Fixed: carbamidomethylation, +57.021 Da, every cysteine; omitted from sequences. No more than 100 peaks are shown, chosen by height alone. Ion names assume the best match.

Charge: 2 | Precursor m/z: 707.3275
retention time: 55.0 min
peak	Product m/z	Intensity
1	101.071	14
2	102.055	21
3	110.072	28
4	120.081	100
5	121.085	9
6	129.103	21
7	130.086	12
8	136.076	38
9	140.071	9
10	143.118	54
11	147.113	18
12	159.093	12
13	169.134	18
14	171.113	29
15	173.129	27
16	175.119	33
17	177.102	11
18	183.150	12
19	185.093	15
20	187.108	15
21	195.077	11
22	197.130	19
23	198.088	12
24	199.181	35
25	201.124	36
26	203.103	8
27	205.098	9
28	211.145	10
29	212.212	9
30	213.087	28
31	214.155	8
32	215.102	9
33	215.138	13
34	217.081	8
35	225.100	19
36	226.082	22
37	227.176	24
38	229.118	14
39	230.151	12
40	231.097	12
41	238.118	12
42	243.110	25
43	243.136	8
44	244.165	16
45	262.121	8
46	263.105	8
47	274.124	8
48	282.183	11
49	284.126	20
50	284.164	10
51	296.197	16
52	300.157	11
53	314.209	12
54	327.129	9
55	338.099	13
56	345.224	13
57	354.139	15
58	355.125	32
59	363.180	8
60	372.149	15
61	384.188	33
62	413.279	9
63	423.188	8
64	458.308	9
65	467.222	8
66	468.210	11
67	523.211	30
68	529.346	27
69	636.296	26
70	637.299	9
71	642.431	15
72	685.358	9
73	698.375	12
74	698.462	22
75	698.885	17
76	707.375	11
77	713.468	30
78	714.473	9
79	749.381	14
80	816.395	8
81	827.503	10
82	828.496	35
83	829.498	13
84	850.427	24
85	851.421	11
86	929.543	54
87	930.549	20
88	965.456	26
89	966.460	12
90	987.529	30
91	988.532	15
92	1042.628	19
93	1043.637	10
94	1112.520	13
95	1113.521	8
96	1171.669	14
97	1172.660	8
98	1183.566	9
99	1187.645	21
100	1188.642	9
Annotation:
120.081,Imm-F
175.119,y1
523.211,y4
213.087,b2-H2O
965.456,y8
636.296,y5
850.427,y7
102.055,a1
284.126,b3-H2O
749.381,y6
1112.520,y9
966.460,y8 13C
231.097,b2
637.299,y5 13C
1183.566,y10
121.085,Imm-F 13C
1113.521,y9 13C
363.180,y3
203.103,a2
Best hit: ETAFDTLICMGR (99%)
Precursor error: -1.7 ppm
Share of listed intensity explained: 23%
Precursor neutral mass: 1412.640 Da
Order not shown by the fragments: E1-T2, M10-G11

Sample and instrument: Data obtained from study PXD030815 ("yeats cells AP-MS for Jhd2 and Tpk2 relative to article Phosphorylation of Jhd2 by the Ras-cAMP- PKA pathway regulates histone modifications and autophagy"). The sample was prepared from Saccharomyces cerevisiae. Recorded for this sample: material: affinity-purified protein complexes from cell lysate; medium: YPD rich medium; time: grown to OD600 1.0; extract: anti-FLAG or IgG bead affinity purification, on-bead trypsin digest. Digestion: trypsin. How were the spectra acquired? On Q Exactive HF, using HCD.